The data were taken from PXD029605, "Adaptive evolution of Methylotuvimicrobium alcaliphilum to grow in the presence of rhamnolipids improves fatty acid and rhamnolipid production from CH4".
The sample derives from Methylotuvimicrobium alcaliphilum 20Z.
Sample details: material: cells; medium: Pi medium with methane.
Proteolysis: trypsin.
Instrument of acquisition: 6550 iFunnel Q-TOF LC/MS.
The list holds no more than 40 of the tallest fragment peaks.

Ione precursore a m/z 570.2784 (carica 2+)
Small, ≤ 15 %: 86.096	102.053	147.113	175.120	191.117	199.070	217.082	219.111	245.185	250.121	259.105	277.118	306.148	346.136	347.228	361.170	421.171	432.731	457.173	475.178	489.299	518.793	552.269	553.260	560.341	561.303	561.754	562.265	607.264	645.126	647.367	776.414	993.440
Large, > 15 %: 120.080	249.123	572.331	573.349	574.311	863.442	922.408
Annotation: 102.053 is a1, 120.080 is immonium F, 147.113 is y1, 249.123 is a2, 259.105 is b2-H2O, 277.118 is b2, 346.136 is b3-H2O, 347.228 is y3, 475.178 is b4-H2O, 489.299 is y5, 560.341 is y6, 647.367 is y7, 776.414 is y8, 863.442 is y9, 993.440 is b10
Shortlist:
  EFSESAAATVK	near certain, 99%
Modified residues: none
Elemental formula: C49H78N12O19
Calculated mass: 1138.5506 Da
Backbone bonds with an ion: 7 of 10
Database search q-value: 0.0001
Species: Methylotuvimicrobium alcaliphilum
Order taken from the database: E1-F2, T9-V10